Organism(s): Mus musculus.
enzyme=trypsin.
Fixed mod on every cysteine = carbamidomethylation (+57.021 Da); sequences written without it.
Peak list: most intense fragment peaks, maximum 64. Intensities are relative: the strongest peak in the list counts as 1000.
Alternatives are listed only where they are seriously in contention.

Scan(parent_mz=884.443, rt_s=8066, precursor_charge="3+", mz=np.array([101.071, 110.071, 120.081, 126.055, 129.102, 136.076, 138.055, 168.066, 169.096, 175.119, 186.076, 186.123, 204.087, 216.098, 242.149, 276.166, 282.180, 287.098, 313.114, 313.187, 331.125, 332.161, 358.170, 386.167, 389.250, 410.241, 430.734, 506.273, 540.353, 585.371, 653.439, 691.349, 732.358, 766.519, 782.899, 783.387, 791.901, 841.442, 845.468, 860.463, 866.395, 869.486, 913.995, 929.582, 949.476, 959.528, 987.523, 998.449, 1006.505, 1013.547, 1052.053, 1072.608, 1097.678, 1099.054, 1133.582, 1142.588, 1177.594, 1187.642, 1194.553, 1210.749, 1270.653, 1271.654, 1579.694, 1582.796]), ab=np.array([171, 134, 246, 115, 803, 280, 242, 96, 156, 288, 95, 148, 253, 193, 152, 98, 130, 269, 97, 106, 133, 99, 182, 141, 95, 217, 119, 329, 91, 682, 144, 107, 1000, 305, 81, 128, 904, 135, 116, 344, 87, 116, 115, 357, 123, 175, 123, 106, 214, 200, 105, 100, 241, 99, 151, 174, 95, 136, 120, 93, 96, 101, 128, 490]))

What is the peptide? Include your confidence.
GDNVYEFHLEFLDLVKPEPAYR
Match confidence: 99%

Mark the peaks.
732.358 [y(6)] | 860.463 [y(7)] | 506.273 [y(4)] | 175.119 [y(1)] | 136.076 [imm(Y)] | 287.098 [b(3)] | 120.081 [imm(F)] | 358.170 [y(6)-NH3++] | 959.528 [y(8)] | 1133.582 [y(18)++] | 386.167 [b(4)] | 1187.642 [y(10)] | 110.071 [imm(H)] | 1579.694 [b(13)] | 987.523 [y(16)++] | 430.734 [y(7)++] | 845.468 [y(14)++] | 913.995 [y(15)++] | 1052.053 [y(17)++] | 1072.608 [y(9)] | 332.161 [int(PAY)]
Looks chimeric with: LKVQALIYPALQALDTNVPSQQEGSHFPVLTR, 4+, precursor 884.23. Ions: 276.166 [y(2)] | 389.250 [y(3)] | 540.353 [b(5)] | 585.371 [y(5)] | 653.439 [b(6)] | 766.519 [b(7)] | 929.582 [b(8)] | 1013.547 [y(9)] | 1097.678 [b(10)] | 1142.588 [y(10)] | 1210.749 [b(11)] | 1270.653 [y(11)] | 1582.796 [y(14)]